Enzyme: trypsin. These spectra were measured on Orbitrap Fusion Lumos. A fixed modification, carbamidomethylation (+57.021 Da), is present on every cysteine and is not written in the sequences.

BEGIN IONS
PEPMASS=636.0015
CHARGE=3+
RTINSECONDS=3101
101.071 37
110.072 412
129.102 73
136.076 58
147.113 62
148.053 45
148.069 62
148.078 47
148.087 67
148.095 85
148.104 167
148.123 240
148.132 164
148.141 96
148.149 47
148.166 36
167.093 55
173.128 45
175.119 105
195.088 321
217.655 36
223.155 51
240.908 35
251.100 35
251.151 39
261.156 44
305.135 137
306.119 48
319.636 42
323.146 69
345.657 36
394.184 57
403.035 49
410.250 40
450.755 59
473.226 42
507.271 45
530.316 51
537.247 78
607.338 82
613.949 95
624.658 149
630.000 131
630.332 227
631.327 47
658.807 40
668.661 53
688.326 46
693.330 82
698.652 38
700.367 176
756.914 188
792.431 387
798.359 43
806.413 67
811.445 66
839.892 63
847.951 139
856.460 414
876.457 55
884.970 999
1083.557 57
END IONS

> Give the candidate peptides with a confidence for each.
HGQALGELAEQLEQARR [confident]

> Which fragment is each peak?
ion	m/z
y1	175.119
y4	530.316
y7++	450.755
y10++	607.338
y12++	700.367
y13++	756.914
y14++	792.431
y15++	856.460
y16++	884.970
b2	195.088
b3	323.146
b4	394.184
b5	507.271
b7	693.330
b8	806.413
y9-NH3	1083.557
y15-NH3++	847.951
y16-NH3++	876.457
b3-H2O	305.135
b3-NH3	306.119
a2	167.093
precursor-H2O+++	630.000
precursor-NH3+++	630.332
immonium Q	101.071
immonium H	110.072

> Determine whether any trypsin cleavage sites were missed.
The enzyme failed to cut after R16, giving a count of 1.

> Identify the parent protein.
Myosin-14 (MYH14, Q7Z406), residues 1218 to 1234.

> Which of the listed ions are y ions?
y1, y4, y7, y10, y12, y13, y14, y15 and y16.

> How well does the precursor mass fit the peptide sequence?
By calculation the m/z is 636.0012, which means an error of +0.5 ppm.